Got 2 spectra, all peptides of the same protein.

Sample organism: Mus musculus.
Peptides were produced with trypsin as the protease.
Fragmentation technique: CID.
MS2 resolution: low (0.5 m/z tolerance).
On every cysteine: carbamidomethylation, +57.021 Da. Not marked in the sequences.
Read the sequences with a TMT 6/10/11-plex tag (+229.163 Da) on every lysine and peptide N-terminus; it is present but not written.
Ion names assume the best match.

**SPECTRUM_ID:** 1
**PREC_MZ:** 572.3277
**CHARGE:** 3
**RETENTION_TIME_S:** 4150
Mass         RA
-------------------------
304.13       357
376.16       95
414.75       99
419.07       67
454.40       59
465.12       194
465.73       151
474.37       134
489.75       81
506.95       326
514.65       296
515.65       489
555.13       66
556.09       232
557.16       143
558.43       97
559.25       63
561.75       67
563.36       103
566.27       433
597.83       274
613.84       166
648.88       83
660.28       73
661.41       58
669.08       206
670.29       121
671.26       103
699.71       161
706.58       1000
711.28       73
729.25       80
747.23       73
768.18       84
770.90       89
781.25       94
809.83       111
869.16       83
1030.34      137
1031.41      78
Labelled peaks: y2 +ER 304.13, y3 +D 419.07, y4 +H 556.09, y5 +L 669.08, y6 +V 768.18, b4 660.28, b5 +S 747.23, b7++ +VT 474.37, b10++ +VLH 648.88, b11++ +D 706.58, b12++ +E 770.90, b5-H2O 729.25, b6-H2O++ 414.75, prec-H2O+++ 566.27
Leading candidate: IAVFSVTVLHDER (confidence 99%)

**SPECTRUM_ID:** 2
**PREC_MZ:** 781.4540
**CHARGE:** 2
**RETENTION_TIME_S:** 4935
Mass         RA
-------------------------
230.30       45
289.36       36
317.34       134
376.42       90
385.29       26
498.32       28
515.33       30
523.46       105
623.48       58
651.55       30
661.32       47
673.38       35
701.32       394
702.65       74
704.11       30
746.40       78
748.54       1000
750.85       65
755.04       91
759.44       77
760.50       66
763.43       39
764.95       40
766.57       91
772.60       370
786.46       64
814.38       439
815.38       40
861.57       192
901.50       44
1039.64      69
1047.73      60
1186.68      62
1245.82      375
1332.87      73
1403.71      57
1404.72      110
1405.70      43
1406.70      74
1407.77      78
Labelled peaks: y1 +K 376.42, y2 +F 523.46, y3 +Q 651.55, y4 +P 748.54, y5 +I 861.57, y7 +GE 1047.73, y9 +PT 1245.82, y9++ 623.48, b1 +S 317.34, b3 +PT 515.33, b5 +GE 701.32, b6 +I 814.38, b8 +PQ 1039.64, b9 +F 1186.68, b3-NH3 498.32, a1 289.36, a5 673.38, a6 786.46, prec-H2O++ 772.60, b6 isotope 815.38
Leading candidate: SPTGEIPQFK (confidence 99%)

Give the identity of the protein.
Disco interacting protein 2 homolog C (Dip2c, E9PWR4).